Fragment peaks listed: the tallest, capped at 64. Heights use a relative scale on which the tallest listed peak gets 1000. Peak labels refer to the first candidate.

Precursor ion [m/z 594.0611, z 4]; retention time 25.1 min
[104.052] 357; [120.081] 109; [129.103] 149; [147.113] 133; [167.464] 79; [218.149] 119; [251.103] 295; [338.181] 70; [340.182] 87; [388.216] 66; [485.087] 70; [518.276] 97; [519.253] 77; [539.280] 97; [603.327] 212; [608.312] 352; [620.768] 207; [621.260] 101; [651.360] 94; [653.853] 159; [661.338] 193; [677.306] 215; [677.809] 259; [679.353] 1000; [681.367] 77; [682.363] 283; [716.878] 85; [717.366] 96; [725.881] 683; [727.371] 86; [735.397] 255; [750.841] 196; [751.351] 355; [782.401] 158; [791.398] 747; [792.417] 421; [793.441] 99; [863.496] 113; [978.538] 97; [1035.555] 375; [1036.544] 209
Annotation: y1 147.113 | y2 218.149 | y5 539.280 | y7 735.397 | y8 863.496 | y10 1035.555 | y10^2 518.276 | y12^2 603.327 | y13^2 653.853 | y14^2 682.363 | y15^2 725.881 | y16^2 791.398 | b3 338.181 | b6 608.312 | b7 679.353 | b7^2 340.182 | y1-18 129.103 | y15-18^2 716.878 | y15-17^2 717.366 | y16-18^2 782.401 | b7-18 661.338 | a7 651.360 | imm. M 104.052
Sequence: VHTVGNAIMSGTGIGDKPVTGYAK
Estimated probability: 0.99
Modifications: none
Chemical formula: C103H169N29O33S
Calculated mass: 2372.2158 Da
Cleavages seen: 14 of 23
From protein: Pyruvate kinase (pyk, A0A4P9C721)
Species: Eubacterium maltosivorans
Order not fixed by the main ion series: V1-T3, V4-N6, G13-I14, G15-D16, P18-V19, T20-Y22

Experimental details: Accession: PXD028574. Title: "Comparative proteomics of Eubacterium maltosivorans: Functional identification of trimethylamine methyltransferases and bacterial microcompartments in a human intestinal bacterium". Species sampled: Eubacterium maltosivorans. Recorded for this sample: material: cells; medium: basal medium with 2.5 g/L peptone and 2.5 g/L yeast extract; time: late exponential phase. The proteins had been digested by trypsin. Instrument: Orbitrap Exploris 480; fragmentation: HCD.